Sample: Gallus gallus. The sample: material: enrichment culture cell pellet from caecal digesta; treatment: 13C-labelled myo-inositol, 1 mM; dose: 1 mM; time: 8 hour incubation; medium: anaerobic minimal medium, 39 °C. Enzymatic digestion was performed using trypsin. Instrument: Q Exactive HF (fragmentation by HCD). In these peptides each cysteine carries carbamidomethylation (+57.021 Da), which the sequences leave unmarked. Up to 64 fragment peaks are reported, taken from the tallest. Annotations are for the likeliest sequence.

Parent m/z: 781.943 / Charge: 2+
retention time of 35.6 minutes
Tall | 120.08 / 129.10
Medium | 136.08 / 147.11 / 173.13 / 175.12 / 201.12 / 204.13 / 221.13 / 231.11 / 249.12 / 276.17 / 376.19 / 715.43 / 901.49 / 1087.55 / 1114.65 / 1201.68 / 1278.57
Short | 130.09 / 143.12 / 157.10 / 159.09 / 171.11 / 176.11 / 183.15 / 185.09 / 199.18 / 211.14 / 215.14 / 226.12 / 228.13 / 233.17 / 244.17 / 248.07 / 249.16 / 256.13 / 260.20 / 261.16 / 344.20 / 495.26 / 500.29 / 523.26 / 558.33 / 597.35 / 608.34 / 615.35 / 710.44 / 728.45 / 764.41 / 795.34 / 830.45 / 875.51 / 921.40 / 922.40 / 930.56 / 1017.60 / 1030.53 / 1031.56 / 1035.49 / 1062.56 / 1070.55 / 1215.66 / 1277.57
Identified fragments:
147.11: y1
260.20: y2
930.56: y9
1017.60: y10
1114.65: y11
1201.68: y12
249.12: b2
129.10: y1-H2O
130.09: y1-NH3
231.11: b2-H2O
344.20: b3-H2O
221.13: a2
228.13: internal VAG
120.08: imm. F
Assignment: FTISPSTTQVAGILK 0.99
PTMs: none | Molecular formula: C71H119N17O22 | Monoisotopic mass: 1561.8716 Da | Explained intensity: 39% | Bonds covered: 7 of 14 | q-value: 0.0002 | Organism: Gallus gallus | Precursor neutral mass: 1561.871 Da | Residues the ladder does not order: F1-T2, T7-I13